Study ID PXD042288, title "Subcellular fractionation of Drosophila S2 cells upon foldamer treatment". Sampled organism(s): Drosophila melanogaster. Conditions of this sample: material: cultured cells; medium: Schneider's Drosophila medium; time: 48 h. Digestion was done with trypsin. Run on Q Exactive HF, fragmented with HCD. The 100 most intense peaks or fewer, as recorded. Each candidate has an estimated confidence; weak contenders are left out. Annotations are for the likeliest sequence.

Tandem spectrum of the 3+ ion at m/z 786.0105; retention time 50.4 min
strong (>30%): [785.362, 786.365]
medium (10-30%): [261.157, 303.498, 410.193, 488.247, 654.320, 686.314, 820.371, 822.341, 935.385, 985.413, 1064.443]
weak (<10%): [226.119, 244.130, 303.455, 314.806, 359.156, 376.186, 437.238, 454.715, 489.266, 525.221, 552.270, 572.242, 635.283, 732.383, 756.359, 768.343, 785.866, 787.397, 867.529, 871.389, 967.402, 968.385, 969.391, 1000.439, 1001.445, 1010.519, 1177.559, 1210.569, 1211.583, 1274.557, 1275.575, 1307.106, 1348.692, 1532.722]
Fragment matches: 437.24: int PPLE, 488.25: y4, 552.27: int PPLED, 572.24: b5, 635.28: y5, 654.32: y12-CH4SO^2, 686.31: y12^2, 756.36: y7-CH4SO, 820.37: y7, 822.34: b7, 871.39: y8-CH4SO, 935.39: y8, 967.40: b8-H2O, 968.39: b8-NH3, 969.39: b8-NH3 iso1, 985.41: b8, 1000.44: y9-CH4SO, 1001.45: y9-CH4SO iso1, 1064.44: y9, 1210.57: y11-CH4SO, 1211.58: y11-CH4SO iso1, 1274.56: y11
Sequences that fit: {"SPWSNSYYPPLEDGQM[Oxidation]PSER": 0.90}
Mods: oxidation on M16
Chemical formula: C103H146N26O36S
Mass error: -0.7 ppm
Backbone bonds with an ion: 9 of 19
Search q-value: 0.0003
Residues the ladder does not order: S1-N5, S6-Y7, P10-L11, G14-Q15, P17-R20